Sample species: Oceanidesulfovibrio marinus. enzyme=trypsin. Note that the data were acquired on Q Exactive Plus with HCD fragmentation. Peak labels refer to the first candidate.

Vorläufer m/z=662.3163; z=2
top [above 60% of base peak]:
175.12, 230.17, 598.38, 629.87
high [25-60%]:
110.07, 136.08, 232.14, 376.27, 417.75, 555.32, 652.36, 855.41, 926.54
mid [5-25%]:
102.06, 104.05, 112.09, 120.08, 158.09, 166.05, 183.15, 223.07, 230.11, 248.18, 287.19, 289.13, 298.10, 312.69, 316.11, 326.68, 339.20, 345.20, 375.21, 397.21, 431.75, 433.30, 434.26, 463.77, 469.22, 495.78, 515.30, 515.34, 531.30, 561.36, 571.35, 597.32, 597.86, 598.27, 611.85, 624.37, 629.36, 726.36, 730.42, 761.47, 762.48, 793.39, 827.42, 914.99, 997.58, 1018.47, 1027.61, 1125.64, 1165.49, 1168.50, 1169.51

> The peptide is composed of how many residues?
Number of residues: 8.

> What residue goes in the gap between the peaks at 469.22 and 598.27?
The peaks are 129.05 apart, matching glutamate (E) with residue mass 129.04.

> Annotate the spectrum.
{"y1": 175.12, "y3": 469.22, "y4": 598.27, "b1": 287.19, "b2": 434.26, "b3": 597.32, "b4": 726.36, "b5": 855.41, "b6": 1018.47, "y1-NH3": 158.09, "y2-NH3": 289.13, "a5": 827.42, "immonium E": 102.06, "immonium M": 104.05, "immonium R-NH3": 112.09, "immonium F": 120.08, "immonium Y": 136.08, "intact tag": 230.17}

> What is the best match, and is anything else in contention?
1) [TMT6plex]-GFYEEYMR, confident

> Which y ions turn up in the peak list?
y1, y3 and y4.

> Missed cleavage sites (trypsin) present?
No site was missed.

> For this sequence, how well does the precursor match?
The m/z should be 662.3157 in theory, so the error is +0.9 ppm.